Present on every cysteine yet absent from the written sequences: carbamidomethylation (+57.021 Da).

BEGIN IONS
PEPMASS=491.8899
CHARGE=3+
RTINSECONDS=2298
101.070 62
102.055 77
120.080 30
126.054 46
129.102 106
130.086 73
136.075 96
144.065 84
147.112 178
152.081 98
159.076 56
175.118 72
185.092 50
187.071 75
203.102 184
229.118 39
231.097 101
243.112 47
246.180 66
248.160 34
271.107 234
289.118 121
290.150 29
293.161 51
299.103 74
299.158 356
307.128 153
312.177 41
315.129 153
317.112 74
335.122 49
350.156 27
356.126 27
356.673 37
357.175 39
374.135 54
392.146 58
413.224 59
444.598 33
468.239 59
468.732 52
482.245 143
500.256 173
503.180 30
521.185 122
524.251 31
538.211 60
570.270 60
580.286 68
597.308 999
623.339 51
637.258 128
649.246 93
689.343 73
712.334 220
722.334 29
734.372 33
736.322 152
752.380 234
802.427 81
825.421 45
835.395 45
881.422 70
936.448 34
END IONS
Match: [Acetyl]-EYGEQIDPSTHR (near certain)
Modifications: acetylation on the N-terminus | Elemental formula: C62H92N18O24 | Monoisotopic mass: 1472.6532 Da | Source protein: Protein canopy homolog 2 (CNPY2, Q9Y2B0) | Residues: 91-102 | Observed mass: 1472.648 Da | Order not fixed by the main ion series: E1-Y2
Assigned peaks:
  101.070 immonium Q
  102.055 immonium E
  136.075 immonium Y
  144.065 a(1)+
  159.076 internal-GE-CO
  175.118 y(1)+
  185.092 internal-PS
  187.071 internal-GE
  229.118 internal-ID
  290.150 y(5)-H2O++
  299.158 y(5)++
  307.128 a(2)+
  312.177 y(2)+
  315.129 internal-GEQ
  317.112 b(2)-H2O+
  335.122 b(2)+
  356.673 y(6)++
  357.175 internal-QID
  374.135 b(3)-H2O+
  392.146 b(3)+
  413.224 y(3)+
  468.239 y(8)-H2O++
  468.732 y(8)-NH3++
  482.245 y(4)-H2O+
  500.256 y(4)+
  503.180 b(4)-H2O+
  521.185 b(4)+
  570.270 y(10)++
  580.286 y(5)-NH3+
  597.308 y(5)+
  649.246 b(5)+
  712.334 y(6)+
  825.421 y(7)+
  936.448 y(8)-NH3+

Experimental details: organism=Homo sapiens. Peptides were generated by digestion with trypsin. Peptides were fragmented with HCD.